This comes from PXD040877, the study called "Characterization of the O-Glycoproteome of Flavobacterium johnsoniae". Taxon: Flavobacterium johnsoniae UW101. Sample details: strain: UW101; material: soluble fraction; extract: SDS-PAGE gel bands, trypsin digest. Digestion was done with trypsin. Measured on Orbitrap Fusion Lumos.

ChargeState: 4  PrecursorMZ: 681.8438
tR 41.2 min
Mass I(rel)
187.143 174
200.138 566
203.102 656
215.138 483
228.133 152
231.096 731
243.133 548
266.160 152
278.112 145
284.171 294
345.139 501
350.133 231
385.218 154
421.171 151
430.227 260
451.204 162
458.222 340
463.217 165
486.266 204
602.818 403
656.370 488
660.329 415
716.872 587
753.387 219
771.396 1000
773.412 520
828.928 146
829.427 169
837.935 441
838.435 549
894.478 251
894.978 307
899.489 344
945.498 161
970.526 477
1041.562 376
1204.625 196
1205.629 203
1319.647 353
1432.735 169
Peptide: TENIYNTTLEIIDYAAKN[Deamidated]GITTHK (confidence 0.99)
Modifications: deamidation on N18
Calculated mass: 2723.3654 Da
Cleavages seen: 17 of 23
Organism: Flavobacterium johnsoniae
Order taken from the database: T1-E2, Y5-T8, G19-I20, H23-K24
Fragment matches: 187.143 = int. TL-CO, 200.138 = int. AK, 203.102 = a2, 215.138 = int. TL, 228.133 = int. NI, 231.096 = b2, 243.133 = int. LE, 266.160 = y2-H2O, 278.112 = int. YN, 284.171 = y2, 345.139 = b3, 350.133 = int. DYA, 385.218 = y3, 421.171 = int. DYAA, 430.227 = a4, 458.222 = b4, 463.217 = int. IDYA, 486.266 = y4, 602.818 = y11++, 656.370 = y6, 660.329 = y12++, 716.872 = y13++, 753.387 = y7-H2O, 771.396 = y7, 773.412 = y14++, 828.928 = y15-H2O++, 829.427 = y15-NH3++, 837.935 = y15++, 838.435 = y15++ iso1, 894.478 = y16++, 894.978 = y16++ iso1, 899.489 = y8, 970.526 = y9, 1041.562 = y10, 1204.625 = y11, 1205.629 = y11 iso1, 1319.647 = y12, 1432.735 = y13